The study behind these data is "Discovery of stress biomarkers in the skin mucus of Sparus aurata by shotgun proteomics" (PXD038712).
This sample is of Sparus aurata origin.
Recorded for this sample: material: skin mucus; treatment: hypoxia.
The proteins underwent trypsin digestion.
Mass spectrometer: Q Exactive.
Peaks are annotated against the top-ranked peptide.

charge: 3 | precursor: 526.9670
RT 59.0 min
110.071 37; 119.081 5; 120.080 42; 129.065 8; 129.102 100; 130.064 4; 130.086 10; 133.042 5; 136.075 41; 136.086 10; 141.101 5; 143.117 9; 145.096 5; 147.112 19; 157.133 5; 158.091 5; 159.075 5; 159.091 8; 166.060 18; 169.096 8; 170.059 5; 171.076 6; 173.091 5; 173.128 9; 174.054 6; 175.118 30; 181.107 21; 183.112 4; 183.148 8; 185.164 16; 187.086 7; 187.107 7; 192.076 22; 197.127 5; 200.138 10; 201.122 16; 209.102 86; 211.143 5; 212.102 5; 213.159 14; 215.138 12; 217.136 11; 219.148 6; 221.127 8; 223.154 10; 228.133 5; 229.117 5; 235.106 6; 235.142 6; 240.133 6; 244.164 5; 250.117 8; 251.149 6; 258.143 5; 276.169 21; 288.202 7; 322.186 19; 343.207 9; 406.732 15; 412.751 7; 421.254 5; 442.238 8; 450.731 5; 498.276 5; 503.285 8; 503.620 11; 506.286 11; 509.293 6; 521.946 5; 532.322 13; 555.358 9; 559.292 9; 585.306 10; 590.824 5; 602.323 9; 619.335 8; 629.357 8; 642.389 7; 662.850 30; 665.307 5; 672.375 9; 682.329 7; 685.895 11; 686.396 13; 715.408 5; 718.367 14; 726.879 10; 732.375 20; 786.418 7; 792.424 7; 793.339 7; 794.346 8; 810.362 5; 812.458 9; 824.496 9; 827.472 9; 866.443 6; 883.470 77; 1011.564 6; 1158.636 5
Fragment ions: [(175.118, "y1+ +R"), (559.292, "y4+ +QQQ"), (672.375, "y5+ +L"), (786.418, "y6+ +N"), (883.470, "y7+ +P"), (442.238, "y7++"), (1011.564, "y8+ +K"), (506.286, "y8++"), (1158.636, "y9+ +F"), (629.357, "y10++ +V"), (685.895, "y11++ +I"), (503.285, "y12+++ +H"), (209.102, "b2+ +AH"), (322.186, "b3+ +I"), (421.254, "b4+ +V"), (158.091, "y1-NH3+"), (866.443, "y7-NH3+"), (181.107, "a2+"), (110.071, "immonium H"), (120.080, "immonium F"), (503.620, "y12+++ M+1"), (686.396, "y11++ M+1")]
Possible peptides:
- AHIVFKPNLQQQR: confident
Modifications: none | Formula: C71H115N23O18 | Monoisotopic mass: 1577.8790 Da | Intensity explained: 35% | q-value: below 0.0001 | From protein: Inter-alpha-trypsin inhibitor heavy chain 2 (ITIH2, A0A671XUQ4) | Taxon: Sparus aurata | Neutral mass: 1577.879 Da | Residues the ladder does not order: none